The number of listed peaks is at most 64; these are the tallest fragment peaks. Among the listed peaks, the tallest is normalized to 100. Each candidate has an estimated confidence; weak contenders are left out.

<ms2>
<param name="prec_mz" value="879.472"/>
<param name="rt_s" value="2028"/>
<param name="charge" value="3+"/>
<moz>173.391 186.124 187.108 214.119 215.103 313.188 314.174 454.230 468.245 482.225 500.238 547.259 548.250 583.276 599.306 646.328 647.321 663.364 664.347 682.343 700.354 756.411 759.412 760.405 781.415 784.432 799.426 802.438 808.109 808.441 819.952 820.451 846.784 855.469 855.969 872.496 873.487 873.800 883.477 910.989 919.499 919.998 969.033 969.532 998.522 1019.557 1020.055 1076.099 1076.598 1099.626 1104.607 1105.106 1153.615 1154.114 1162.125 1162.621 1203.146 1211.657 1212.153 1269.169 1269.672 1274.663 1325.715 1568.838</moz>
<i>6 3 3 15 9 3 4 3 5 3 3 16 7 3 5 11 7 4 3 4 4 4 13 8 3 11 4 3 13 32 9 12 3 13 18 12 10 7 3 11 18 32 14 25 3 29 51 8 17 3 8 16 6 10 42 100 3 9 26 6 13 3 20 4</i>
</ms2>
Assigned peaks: {"1162.621": "y23^2 isotope", "1020.055": "y20^2 isotope", "1162.125": "y23^2", "919.998": "y18^2 isotope", "808.441": "y24^3 isotope", "1019.557": "y20^2", "1212.153": "y24^2 isotope", "969.532": "y19^2 isotope", "1325.715": "y12", "855.969": "y17^2 isotope", "919.499": "y18^2", "1076.598": "y21^2 isotope", "547.259": "y5", "1105.106": "y22^2 isotope", "969.033": "y19^2", "1269.672": "y25^2 isotope", "808.109": "y24^3", "855.469": "y17^2", "759.412": "y7", "872.496": "y8", "820.451": "y16^2 isotope", "646.328": "y6", "784.432": "y15^2", "910.989": "y18-NH3^2", "1154.114": "y23-NH3^2 isotope", "819.952": "y16^2", "1211.657": "y24^2", "215.103": "b2", "1104.607": "y22^2", "1076.099": "y21^2", "873.800": "precursor-NH3^3", "1269.169": "y25^2", "1153.615": "y23-NH3^2", "599.306": "b6", "663.364": "y12^2", "314.174": "b3", "700.354": "b7", "682.343": "b7-H2O", "799.426": "b8", "998.522": "b10", "187.108": "a2", "186.124": "GK internal", "781.415": "b8-H2O", "1099.626": "y10", "1203.146": "y24-NH3^2", "454.230": "PENI internal"}
Ranking:
- VN(deam)VN(deam)GLTVQAAGGKPENILLVGNNSR, 95%
Chemical formula: C112H190N34O39
Bonds covered: 17 of 25
Source protein: Putative transcriptional regulator YvhJ (yvhJ, A0A0D8FXJ1)
Protein positions: 53-78

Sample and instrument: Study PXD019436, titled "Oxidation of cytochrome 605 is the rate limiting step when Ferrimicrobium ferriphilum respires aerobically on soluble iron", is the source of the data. Taxon: Ferrimicrobium acidiphilum DSM 19497. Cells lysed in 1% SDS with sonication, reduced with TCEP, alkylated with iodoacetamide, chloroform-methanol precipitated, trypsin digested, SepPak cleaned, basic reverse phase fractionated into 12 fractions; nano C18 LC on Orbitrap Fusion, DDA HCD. Recorded for this sample: run type: fraction series; strain: DSM 19497; material: cells; fraction: basic reverse phase fraction 11. For digestion, trypsin was used. Fragment spectra were generated by HCD and measured on Orbitrap Fusion.